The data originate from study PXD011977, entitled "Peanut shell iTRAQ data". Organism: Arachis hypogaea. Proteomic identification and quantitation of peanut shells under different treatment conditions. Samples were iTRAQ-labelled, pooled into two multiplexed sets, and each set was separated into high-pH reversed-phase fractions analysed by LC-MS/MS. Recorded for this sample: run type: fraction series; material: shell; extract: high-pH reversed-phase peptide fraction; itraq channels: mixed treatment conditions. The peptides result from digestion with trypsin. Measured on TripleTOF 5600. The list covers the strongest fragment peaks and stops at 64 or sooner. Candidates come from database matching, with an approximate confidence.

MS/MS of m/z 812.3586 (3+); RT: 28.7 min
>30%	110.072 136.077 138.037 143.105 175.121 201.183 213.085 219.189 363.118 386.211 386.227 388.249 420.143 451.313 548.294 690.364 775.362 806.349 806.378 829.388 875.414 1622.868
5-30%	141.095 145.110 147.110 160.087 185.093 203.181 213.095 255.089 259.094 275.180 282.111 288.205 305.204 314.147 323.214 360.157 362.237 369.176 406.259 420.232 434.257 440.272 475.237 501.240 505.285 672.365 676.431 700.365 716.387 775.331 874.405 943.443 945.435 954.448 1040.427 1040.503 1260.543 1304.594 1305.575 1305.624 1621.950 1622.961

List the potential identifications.
(+304.21)-TYMENTSPDFAVGENWNR
Posterior probability: 99%

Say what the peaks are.
  175.12 y1
  136.08 imm(Y)
  806.38 precursor-H2O+++
  775.36 y6
  829.39 b4
  406.26 b1
  943.44 b5
  360.16 PDF internal
  475.24 y3
  700.37 b3
  945.44 y8
  1304.59 y11
  874.41 y7
  672.37 a3

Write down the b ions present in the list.
b1, b3, b4 and b5.